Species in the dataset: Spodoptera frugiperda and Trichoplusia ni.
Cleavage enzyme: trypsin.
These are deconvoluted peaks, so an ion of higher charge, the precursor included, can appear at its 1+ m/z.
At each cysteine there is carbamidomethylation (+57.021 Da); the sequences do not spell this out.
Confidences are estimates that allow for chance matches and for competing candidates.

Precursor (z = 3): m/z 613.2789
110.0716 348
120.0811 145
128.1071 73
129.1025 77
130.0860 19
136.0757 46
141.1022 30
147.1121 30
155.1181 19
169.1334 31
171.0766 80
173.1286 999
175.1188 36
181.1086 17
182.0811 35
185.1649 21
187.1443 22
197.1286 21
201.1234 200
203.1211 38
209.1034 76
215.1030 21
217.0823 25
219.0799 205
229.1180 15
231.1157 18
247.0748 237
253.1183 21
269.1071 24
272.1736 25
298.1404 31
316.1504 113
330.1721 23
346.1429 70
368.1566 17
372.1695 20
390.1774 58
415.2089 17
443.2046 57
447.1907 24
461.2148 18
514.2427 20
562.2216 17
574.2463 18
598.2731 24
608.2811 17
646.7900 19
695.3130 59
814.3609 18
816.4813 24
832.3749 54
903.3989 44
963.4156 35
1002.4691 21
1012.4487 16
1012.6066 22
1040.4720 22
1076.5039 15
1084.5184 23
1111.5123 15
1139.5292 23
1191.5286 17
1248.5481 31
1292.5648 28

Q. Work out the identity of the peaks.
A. y1 182.08, y2 253.12, y3 390.18, y4 461.21, y5 608.28, y6 695.31, y7 832.37, y8 963.42, y9 1076.50, y10 1191.53, y11 1292.56, y11(2+) 646.79, b2 201.12, b3 316.15, b4 447.19, y3-H2O 372.17, y4-H2O 443.20, y7-H2O 814.36, b3-H2O 298.14, a2 173.13, internal AH-CO 181.11, internal MV-CO 203.12, internal AH 209.10, internal VD 215.10, internal TD 217.08, internal DM-CO 219.08, internal DI 229.12, internal MV 231.12, internal DM 247.07, internal MH 269.11, internal VDM 346.14, immonium H 110.07, immonium F 120.08, immonium Y 136.08

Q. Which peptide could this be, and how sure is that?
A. TVDMVTDIMHSFAHAY
Confidence: 0.99

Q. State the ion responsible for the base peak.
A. The identity of the m/z 173.1286 peak is a2: the first 2 residues (TV), charge 1+, minus CO.